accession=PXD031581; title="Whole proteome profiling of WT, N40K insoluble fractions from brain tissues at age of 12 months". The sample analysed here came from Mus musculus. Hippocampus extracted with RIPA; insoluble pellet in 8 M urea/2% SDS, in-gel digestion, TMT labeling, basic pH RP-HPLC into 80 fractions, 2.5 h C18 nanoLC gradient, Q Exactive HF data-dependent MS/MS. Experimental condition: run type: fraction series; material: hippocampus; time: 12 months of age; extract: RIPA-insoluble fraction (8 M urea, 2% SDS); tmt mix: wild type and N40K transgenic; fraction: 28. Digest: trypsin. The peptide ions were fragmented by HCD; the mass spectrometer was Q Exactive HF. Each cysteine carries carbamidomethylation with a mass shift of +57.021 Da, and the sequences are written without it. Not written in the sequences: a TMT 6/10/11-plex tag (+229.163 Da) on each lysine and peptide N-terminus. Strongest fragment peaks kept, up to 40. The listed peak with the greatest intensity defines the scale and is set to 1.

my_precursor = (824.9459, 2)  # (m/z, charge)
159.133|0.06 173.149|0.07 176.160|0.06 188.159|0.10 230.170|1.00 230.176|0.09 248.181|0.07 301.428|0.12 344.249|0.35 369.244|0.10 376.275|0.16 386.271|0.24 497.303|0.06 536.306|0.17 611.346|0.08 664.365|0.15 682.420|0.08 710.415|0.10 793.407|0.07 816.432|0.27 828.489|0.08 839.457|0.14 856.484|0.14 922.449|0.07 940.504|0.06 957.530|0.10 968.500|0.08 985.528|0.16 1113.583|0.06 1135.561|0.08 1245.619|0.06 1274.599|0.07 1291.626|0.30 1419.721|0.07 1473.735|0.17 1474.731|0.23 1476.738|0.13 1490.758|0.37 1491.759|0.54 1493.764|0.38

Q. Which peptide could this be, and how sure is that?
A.
#1 RQGGVEEQCK (0.99)

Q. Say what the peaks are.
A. intact tag = 230.170 | p-NH3++ = 816.432 | b1 = 386.271 | y2 = 536.306 | b7 = 985.528 | y1 = 376.275 | y3 = 664.365 | b6 = 856.484 | b6-NH3 = 839.457 | b5-NH3 = 710.415 | a7 = 957.530 | a6 = 828.489 | b7-NH3 = 968.500 | y8 = 1135.561 | b4-NH3 = 611.346 | y4 = 793.407 | y5 = 922.449 | y9-H2O = 1245.619 | b2-NH3 = 497.303 | b8 = 1113.583

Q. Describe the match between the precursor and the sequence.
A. The error is +0.3 ppm relative to the theoretical m/z of 824.9457.

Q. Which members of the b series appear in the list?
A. b1, b6, b7 and b8.

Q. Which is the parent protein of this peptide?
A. Dedicator of cytokinesis protein 9 (Dock9, Q8BIK4), residues 1894 to 1903.

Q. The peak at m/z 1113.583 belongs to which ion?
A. m/z 1113.583 is b8: the first 8 residues (RQGGVEEQ), charge 1+.